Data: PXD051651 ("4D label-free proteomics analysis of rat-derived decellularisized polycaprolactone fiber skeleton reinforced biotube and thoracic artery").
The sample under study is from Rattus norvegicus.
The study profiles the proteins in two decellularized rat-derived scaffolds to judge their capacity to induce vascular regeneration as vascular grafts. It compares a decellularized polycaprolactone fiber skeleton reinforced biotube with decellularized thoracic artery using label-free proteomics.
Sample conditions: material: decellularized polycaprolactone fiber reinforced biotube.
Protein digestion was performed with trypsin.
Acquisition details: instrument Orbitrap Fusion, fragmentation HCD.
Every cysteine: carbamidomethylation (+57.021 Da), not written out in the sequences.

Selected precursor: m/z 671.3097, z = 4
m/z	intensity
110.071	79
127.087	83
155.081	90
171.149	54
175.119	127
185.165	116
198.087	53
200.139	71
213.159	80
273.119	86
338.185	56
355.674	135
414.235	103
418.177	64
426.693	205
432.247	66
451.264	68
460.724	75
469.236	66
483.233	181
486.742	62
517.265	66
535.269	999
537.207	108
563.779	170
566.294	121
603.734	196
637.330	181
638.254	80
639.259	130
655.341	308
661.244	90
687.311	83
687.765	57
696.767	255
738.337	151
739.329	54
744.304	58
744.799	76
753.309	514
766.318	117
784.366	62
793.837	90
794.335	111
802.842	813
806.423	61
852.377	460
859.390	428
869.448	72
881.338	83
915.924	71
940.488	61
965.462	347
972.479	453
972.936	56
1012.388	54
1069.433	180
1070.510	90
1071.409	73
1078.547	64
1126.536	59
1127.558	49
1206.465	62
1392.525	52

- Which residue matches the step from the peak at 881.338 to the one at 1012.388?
  They sit 131.050 apart, and that matches methionine (M) (residue mass 131.040).

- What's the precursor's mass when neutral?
  Evaluating 4 × (m/z − 1.00728) gives 2681.210 Da.

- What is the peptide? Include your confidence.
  {"NLHNCVNIIVLADHGMDQTSCDR": "almost certain"}

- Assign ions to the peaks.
  175.119 y1
537.207 y4
638.254 y5
766.318 y6
881.338 y7
1012.388 y8
1206.465 y10
603.734 y10++
661.244 y11++
1392.525 y12
696.767 y12++
753.309 y13++
802.842 y14++
859.390 y15++
915.924 y16++
639.259 b5
738.337 b6
852.377 b7
426.693 b7++
965.462 b8
483.233 b8++
1078.547 b9
273.119 y2-NH3
687.765 y12-H2O++
744.304 y13-H2O++
744.799 y13-NH3++
793.837 y14-H2O++
794.335 y14-NH3++
418.177 b7-NH3++
200.139 a2
185.165 int. IV-CO
213.159 int. IV
110.071 imm H

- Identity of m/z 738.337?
  The m/z 738.337 peak is b6, meaning the first 6 residues (NLHNCV), charge 1+.

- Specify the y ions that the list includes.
  y1, y4, y5, y6, y7, y8, y10, y11, y12, y13, y14, y15 and y16.

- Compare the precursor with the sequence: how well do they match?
  Against the calculated m/z of 671.3100, the error is -0.4 ppm.

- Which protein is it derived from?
  Ectonucleotide pyrophosphatase/phosphodiesterase family member 3 (Enpp3, P97675), residues 361 to 383 (shared; other genes: 1).